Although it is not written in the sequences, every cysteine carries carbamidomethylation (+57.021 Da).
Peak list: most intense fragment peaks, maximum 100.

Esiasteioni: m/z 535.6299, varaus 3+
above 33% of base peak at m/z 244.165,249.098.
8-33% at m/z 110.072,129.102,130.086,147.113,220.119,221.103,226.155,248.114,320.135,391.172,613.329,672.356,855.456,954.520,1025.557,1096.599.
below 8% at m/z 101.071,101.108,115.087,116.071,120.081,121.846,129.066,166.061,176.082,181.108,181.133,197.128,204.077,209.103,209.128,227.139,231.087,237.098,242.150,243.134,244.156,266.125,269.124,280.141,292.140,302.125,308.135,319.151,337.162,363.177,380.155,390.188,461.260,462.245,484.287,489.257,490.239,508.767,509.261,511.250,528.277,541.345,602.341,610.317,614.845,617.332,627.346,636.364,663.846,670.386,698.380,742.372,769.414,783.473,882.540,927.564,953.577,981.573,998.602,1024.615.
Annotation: 147.11 is y1, 244.17 is y2, 670.39 is y12++, 266.13 is b2, 337.16 is b3, 129.10 is y1-H2O, 130.09 is y1-NH3, 226.16 is y2-H2O, 227.14 is y2-NH3, 248.11 is b2-H2O, 249.10 is b2-NH3, 319.15 is b3-H2O, 320.14 is b3-NH3, 390.19 is b4-H2O, 391.17 is b4-NH3, 489.26 is b5-H2O, 490.24 is b5-NH3, 602.34 is b6-H2O, 508.77 is b9-H2O++, 509.26 is b9-NH3++, 614.85 is b11-H2O++, 672.36 is b12-H2O++, 101.07 is a1, 181.11 is int. HA-CO, 209.10 is int. HA, 242.15 is int. AAV, 243.13 is int. LE, 280.14 is int. HAA, 484.29 is int. RVLD, 528.28 is int. LEER, 101.11 is imm K, 110.07 is imm H
First choice: QHAAVLEERVLDPK
Estimated confidence: 0.90
Mass error: -0.2 ppm | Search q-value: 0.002 | From protein: Bifunctional 3'-phosphoadenosine 5'-phosphosulfate synthase 2 (Papss2, O88428) | Residues: 467-480 | Protein's organism: Mus musculus | Measured neutral mass: 1603.868 Da

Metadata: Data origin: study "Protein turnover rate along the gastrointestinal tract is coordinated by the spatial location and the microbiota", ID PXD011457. Source organism: Mus musculus. Recorded for this sample: fraction: SAX fraction pH 11. Protein cleavage by trypsin. How were the ions fragmented? By HCD.